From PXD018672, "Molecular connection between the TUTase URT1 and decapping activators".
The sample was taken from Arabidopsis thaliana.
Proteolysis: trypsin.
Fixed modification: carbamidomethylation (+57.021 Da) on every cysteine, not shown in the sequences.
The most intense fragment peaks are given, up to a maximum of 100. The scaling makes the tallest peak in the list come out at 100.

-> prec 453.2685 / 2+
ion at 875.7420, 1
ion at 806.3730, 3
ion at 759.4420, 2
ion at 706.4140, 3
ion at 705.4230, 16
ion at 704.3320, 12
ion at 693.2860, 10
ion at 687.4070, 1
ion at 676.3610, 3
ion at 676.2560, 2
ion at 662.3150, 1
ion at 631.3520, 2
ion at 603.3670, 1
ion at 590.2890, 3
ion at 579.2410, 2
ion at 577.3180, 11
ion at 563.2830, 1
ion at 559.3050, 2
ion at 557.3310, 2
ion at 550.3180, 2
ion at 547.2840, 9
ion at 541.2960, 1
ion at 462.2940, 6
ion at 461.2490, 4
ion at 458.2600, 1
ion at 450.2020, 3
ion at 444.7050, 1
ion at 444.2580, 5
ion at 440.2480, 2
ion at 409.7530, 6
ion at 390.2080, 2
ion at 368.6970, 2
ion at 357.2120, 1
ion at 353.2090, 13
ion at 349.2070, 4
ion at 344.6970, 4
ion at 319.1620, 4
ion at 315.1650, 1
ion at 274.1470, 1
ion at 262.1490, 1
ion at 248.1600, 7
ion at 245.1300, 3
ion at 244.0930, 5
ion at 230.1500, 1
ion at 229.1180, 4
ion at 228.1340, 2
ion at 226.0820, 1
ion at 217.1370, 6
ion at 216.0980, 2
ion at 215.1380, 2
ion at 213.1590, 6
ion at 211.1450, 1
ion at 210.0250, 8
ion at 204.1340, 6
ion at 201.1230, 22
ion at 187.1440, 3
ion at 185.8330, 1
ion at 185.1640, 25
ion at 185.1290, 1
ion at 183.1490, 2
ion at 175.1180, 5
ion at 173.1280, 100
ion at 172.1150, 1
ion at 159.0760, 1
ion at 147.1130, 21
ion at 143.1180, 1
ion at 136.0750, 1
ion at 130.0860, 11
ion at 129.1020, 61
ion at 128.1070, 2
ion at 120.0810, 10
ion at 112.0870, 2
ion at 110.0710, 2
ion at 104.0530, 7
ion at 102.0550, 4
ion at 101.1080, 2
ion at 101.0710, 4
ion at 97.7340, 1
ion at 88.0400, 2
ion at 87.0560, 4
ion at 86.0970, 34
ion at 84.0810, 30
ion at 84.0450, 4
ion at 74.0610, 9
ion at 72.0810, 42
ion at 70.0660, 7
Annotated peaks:
  147.1130 y1
  248.1600 y2
  349.2070 y3
  462.2940 y4
  577.3180 y5
  705.4230 y6
  353.2090 y6²⁺
  409.7530 y7²⁺
  201.1230 b2
  557.3310 b5
  129.1020 y1-H2O
  130.0860 y1-NH3
  230.1500 y2-H2O
  559.3050 y5-H2O
  687.4070 y6-H2O
  344.6970 y6-NH3²⁺
  173.1280 a2
  444.2580 p-H2O²⁺
  187.1440 int(LT-CO)
  215.1380 int(LT)
  229.1180 int(DL)
  357.2120 int(LKD)
  458.2600 int(KDLT)
  74.0610 immonium T
  84.0810 immonium K-NH3
  86.0970 immonium L/I
  88.0400 immonium D
  101.1080 immonium K
Possible peptides:
#1 SLKDLTTK, 0.99
PTMs: none; Chemical formula: C39H72N10O14; Precursor error: -0.6 ppm; Matched intensity: 60%; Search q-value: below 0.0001; Residues whose order the peaks leave open: none